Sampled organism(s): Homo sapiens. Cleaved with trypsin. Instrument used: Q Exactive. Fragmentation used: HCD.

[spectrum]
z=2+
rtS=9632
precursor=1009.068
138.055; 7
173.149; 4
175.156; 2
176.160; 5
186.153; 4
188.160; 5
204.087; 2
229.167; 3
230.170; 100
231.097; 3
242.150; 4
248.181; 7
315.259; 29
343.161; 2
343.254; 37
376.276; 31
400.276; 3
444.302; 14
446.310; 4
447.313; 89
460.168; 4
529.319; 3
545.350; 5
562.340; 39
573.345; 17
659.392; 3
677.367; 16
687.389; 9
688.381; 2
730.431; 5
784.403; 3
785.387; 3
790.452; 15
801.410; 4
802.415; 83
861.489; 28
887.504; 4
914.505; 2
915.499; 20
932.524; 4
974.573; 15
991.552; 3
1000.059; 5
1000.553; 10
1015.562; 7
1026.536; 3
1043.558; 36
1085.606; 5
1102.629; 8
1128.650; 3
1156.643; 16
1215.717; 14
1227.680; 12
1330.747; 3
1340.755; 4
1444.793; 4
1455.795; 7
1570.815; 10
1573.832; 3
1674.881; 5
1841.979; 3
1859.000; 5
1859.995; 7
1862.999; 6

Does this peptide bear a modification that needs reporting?
Reportable modification: yes; a TMT 6/10/11-plex tag on the N-terminus and a TMT 6/10/11-plex tag on K14.

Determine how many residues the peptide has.
Peptide length = 14 residues.

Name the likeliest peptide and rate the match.
[TMT6plex]-ITENDIQIALDDAK[TMT6plex] [99%]

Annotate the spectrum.
ion	m/z
intact tag	230.170
internal TE	231.097
internal IQ	242.150
a1	315.259
internal NDI	343.161
b1	343.254
y1	376.276
b2	444.302
y2	447.313
internal TEND	460.168
a3	545.350
y3	562.340
b3	573.345
a4	659.392
y4	677.367
b4	687.389
b5-H2O	784.403
b5-NH3	785.387
y5	790.452
b5	802.415
y6	861.489
a6	887.504
b6	915.499
y7	974.573
precursor-H2O 2+	1000.059
precursor-NH3 2+	1000.553
a7	1015.562
b7-NH3	1026.536
b7	1043.558
y8-NH3	1085.606
y8	1102.629
a8	1128.650
b8	1156.643
y9	1215.717
b9	1227.680
y10	1330.747
b10	1340.755
y11	1444.793
b11	1455.795
b12	1570.815
y12	1573.832
y13	1674.881

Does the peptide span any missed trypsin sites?
No, none.

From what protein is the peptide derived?
Apolipoprotein B-100 (APOB, P04114), residues 2151 to 2164.